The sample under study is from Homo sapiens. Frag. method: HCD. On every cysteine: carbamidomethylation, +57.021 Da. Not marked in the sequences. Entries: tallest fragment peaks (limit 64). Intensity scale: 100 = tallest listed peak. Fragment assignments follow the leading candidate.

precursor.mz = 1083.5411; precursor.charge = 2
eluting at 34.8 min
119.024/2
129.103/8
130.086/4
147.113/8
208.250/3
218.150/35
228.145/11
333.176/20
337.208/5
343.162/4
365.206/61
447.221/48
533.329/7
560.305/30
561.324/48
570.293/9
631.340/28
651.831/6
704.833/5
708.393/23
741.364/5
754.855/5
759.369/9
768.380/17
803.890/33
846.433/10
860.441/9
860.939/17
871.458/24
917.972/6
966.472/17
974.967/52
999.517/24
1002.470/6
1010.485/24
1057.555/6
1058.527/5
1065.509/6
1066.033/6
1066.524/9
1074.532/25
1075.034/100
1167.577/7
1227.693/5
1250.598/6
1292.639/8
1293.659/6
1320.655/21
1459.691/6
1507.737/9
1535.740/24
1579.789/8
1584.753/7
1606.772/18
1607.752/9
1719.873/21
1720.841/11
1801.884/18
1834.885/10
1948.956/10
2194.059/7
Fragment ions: 147.11 y1, 218.15 y2, 333.18 y3, 447.22 y4, 560.31 y5, 631.34 y6, 846.43 y8, 1167.58 y11, 1801.88 y16, 228.15 b2, 365.21 b3, 561.32 b5, 708.39 b6, 871.46 b7, 999.52 b8, 1320.66 b11, 1535.74 b13, 768.38 b13(2+), 1606.77 b14, 803.89 b14(2+), 1719.87 b15, 860.44 b15(2+), 1948.96 b17, 974.97 b17(2+), 1010.49 b18(2+), 129.10 y1-H2O, 130.09 y1-NH3, 570.29 b10-H2O(2+), 651.83 b11-H2O(2+), 759.37 b13-H2O(2+), 966.47 b17-NH3(2+), 337.21 a3, 533.33 a5, 1507.74 a13, 1074.53 p-H2O(2+), 1075.03 p-NH3(2+), 343.16 internal LND, 860.94 b15(2+) M+1
ID: RAHPVFYQGTYSQALNDAK, 99%
Modifications: none | Cleavages seen: 13 of 18 | Protein match: FAS-associated factor 2 (FAF2, Q96CS3) | Species: Homo sapiens | Measured neutral mass: 2165.068 Da | Residues whose order the peaks leave open: R1-A2, P4-V5, G9-Y11, S12-Q13